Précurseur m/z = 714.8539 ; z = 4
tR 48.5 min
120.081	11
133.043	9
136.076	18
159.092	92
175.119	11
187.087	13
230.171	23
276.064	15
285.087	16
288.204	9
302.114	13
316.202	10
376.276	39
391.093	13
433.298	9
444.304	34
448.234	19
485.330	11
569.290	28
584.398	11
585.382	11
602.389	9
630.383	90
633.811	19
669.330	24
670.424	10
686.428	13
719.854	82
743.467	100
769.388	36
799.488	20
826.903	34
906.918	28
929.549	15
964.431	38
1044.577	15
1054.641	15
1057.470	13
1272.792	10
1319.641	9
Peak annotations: 175.119 [y1 +R]; 448.234 [y3 +LC(cam)]; 569.290 [y7(2+)]; 633.811 [y8(2+) +E]; 669.330 [y9(2+) +A]; 719.854 [y10(2+) +T]; 769.388 [y11(2+) +V]; 826.903 [y12(2+) +D]; 906.918 [y13(2+) +C(cam)]; 964.431 [y14(2+) +D]; 1057.470 [y15(2+) +W]; 444.304 [b2 +(tmt)-TL]; 630.383 [b3 +W]; 743.467 [b4 +L]; 929.549 [b5 +W]; 1044.577 [b6 +D]; 1319.641 [b8 +C(cam)D]; 602.389 [a3]; 276.064 [DC(cam) internal]; 302.114 [WD internal]; 391.093 [DC(cam)D internal]; 133.043 [imm. C(cam)]; 159.092 [imm. W]; 230.171 [tag ion]
Possible sequences:
1) (tmt)-TLWLWDC(cam)DVTAEGC(cam)K(tmt)DLC(cam)R 0.99
Molecular formula: C118[13C]8H196N30[15N]2O37S3
Calculated mass: 2855.3810 Da
Precursor mass error: +1.9 ppm
Matched intensity: 77%
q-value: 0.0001
Protein: Ribonuclease inhibitor (Rnh1, P29315)
Protein positions: 255-273
Species: Rattus norvegicus
Residues whose order the peaks leave open: T1-L2, G13-D16, L17-C18

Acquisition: Taxonomy: Rattus norvegicus. Sample details: material: adenohypophysis; multiplexed conditions: negative control and GnRH (gonadorelin) treated. Digestion protease: trypsin. MS2 spectra: HCD, acquired on Q Exactive HF.